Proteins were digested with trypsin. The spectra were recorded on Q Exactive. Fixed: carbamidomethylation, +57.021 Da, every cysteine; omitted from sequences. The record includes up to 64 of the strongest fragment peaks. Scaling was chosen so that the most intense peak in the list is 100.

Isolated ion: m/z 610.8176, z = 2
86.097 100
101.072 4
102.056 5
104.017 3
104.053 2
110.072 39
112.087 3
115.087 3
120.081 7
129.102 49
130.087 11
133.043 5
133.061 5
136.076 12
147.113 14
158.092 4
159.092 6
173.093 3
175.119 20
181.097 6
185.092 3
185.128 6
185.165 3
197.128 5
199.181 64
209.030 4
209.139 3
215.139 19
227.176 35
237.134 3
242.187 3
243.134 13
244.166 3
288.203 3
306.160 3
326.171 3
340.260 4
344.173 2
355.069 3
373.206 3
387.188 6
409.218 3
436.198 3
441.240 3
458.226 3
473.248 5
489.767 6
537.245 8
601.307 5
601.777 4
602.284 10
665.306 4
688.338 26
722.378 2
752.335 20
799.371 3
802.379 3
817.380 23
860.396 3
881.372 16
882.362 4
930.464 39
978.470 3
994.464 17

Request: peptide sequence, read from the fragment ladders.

Charge 2+ and m/z 610.8176 put the neutral mass of the precursor at 1219.621 Da.

y ladder, starting at 19.018 for water plus a proton, read from the C-terminus:
y1 175.119: +156.101 = R
y3 436.198: +261.079 = possibly C(+57.02) + T, or M(+15.99) + N
y4 537.245: +101.047 = T
y5 665.306: +128.061 = Q
y6 752.335: +87.029 = S
y7 881.372: +129.037 = E
y8 994.464: +113.092 = L/I
Interval from the last y ion to the full peptide (MH+): 226.16 = a mass that would fit L/I + L/I

Series: b; read from: N-terminus; start: a proton (1.007):
b2 227.176: +226.169 = a mass that would fit L/I + L/I
b3 340.260: +113.084 = L/I

That gives [226.169 Da]LESQT[261.079 Da]R; these steps do not settle the rest. L stands for leucine or isoleucine, which have the same mass.

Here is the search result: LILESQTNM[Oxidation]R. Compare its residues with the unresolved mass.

The gap of 226.169 is LI, calculated 226.168.
The gap of 261.079 is NM[Oxidation], calculated 261.078.
Calculated mass 1219.623 Da; observed 1219.621 Da.

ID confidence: 99%
Identified fragments:
175.119: y1
436.198: y3
537.245: y4
665.306: y5
752.335: y6
881.372: y7
994.464: y8
227.176: b2
340.260: b3
158.092: y1-17
473.248: y4-64
601.307: y5-64
688.338: y6-64
817.380: y7-64
930.464: y8-64
199.181: a2
215.139: internal LE-28
243.134: internal LE
458.226: internal LESQ
86.097: imm(L/I)
101.072: imm(Q)
102.056: imm(E)
104.053: imm(M)
112.087: imm(R-17)